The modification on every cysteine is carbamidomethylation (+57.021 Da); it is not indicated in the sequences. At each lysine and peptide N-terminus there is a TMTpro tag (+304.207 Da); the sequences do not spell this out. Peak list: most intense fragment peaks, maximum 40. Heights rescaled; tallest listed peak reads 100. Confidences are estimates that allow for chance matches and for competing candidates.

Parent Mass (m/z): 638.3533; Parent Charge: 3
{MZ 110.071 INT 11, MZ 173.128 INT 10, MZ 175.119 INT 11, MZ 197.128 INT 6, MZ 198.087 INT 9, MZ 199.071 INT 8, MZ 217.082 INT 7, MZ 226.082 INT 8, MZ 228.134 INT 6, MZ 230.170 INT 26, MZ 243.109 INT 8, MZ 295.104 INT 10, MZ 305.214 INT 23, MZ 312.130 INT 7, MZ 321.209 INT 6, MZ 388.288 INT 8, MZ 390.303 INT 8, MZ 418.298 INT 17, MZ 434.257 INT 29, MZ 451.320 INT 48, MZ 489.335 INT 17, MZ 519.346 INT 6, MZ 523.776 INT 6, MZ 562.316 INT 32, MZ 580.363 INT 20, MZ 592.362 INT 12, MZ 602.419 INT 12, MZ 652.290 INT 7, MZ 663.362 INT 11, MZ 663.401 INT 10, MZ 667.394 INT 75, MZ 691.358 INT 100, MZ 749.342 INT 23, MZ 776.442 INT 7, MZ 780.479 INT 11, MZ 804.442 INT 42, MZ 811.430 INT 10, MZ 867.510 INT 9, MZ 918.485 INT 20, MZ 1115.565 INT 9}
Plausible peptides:
* EQELNQSISEK (0.99)
Mods: only the fixed ones | Elemental formula: C69[13C]14H139N17[15N]4O29 | Calculated mass: 1912.0399 Da | Error: -0.9 ppm | Share of listed intensity explained: 66% | Bonds covered: 10 of 10 | Protein: Thyroid receptor-interacting protein 11 (TRIP11, Q15643) | Residues: 480-490 | Organism: Homo sapiens | Neutral mass: 1912.038 Da
Marked peaks:
451.320 → y1
580.363 → y2
667.394 → y3
780.479 → y4
867.510 → y5
434.257 → b1
562.316 → b2
691.358 → b3
804.442 → b4
918.485 → b5
1115.565 → b7-H2O
663.362 → a3
776.442 → a4
199.071 → int SE-H2O
217.082 → int SE
228.134 → int LN
243.109 → int NQ
305.214 → cleaved tag

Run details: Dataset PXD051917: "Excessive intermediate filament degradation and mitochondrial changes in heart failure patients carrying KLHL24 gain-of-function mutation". Sample origin: Homo sapiens. The sample was digested using trypsin. Fragmentation: HCD; instrument: Orbitrap Exploris 480.